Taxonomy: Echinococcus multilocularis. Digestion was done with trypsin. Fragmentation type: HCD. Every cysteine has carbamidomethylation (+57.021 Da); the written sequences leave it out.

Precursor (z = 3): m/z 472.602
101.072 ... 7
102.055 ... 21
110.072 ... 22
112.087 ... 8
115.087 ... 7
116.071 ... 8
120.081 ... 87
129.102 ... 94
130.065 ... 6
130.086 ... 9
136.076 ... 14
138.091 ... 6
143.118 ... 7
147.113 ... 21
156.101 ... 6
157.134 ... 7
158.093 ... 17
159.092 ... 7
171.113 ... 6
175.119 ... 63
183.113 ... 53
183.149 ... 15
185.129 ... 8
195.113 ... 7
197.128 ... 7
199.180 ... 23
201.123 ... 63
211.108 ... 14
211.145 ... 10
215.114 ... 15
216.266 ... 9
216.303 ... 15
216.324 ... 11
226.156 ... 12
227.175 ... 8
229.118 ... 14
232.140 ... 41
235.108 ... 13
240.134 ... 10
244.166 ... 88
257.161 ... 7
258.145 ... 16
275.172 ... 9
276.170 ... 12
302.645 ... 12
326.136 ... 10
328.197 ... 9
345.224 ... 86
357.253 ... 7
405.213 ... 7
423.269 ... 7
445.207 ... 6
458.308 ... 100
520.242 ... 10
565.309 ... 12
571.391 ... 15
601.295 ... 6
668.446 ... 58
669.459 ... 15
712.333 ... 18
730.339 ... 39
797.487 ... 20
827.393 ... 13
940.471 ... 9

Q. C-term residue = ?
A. That is arginine (R).

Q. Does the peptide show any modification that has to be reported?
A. No.

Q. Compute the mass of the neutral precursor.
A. Result 1414.784 Da; calc: (m/z − 1.00728) × 3.

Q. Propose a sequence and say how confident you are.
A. EVDFKEPLLIGR, very strong

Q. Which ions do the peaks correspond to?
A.
458.31 → y4
120.08 → immonium F
345.22 → y3
201.12 → a2
175.12 → y1
668.45 → y6
232.14 → y2
730.34 → b6-H2O
199.18 → LL-CO internal
102.06 → a1
797.49 → y7
158.09 → y1-NH3
258.15 → KE internal
215.11 → y2-NH3
183.15 → PL-CO internal
571.39 → y5
229.12 → b2
211.11 → b2-H2O
827.39 → b7-H2O
276.17 → FK internal
326.14 → b3-H2O
520.24 → DFKE internal
240.13 → KE-H2O internal
211.15 → PL internal
328.20 → y3-NH3
940.47 → b8-H2O
227.18 → LL internal
112.09 → immonium R-NH3
405.21 → FKE internal
143.12 → IG-CO internal
601.30 → b5-H2O
171.11 → IG internal

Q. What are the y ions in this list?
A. y1, y2, y3, y4, y5, y6 and y7.

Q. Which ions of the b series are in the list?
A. b2.

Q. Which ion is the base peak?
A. The ion observed at m/z 458.308 is y4. It represents the last 4 residues (LIGR), charge 1+.